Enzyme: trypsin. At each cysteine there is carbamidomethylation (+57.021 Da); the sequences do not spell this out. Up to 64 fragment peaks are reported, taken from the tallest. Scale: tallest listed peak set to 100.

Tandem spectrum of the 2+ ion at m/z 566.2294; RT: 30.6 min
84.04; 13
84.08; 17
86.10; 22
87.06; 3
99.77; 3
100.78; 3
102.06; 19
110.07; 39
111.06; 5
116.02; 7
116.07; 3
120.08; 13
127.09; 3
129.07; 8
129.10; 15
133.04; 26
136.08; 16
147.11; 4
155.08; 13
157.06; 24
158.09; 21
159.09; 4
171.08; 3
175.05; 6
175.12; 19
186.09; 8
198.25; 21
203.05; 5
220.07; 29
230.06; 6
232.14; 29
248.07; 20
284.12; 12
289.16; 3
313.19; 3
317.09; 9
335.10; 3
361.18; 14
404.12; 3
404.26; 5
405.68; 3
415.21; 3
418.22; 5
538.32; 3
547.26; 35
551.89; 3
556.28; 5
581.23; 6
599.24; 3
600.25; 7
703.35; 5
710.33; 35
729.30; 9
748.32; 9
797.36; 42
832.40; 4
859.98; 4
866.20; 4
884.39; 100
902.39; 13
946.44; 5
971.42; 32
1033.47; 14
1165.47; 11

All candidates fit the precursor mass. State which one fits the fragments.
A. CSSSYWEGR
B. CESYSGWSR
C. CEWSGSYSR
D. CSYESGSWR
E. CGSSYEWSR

It is A, CSSSYWEGR. Matched ions (b and y): 10 for A, 2 for B, 2 for C, 4 for D and 2 for E.

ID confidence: confident
Peak annotations:
175.12: y1
232.14: y2
361.18: y3
547.26: y4
710.33: y5
797.36: y6
884.39: y7
971.42: y8
248.07: b2
335.10: b3
158.09: y1-NH3
230.06: b2-H2O
317.09: b3-H2O
404.12: b4-H2O
133.04: a1
220.07: a2
84.04: immonium E-H2O
102.06: immonium E
136.08: immonium Y
159.09: immonium W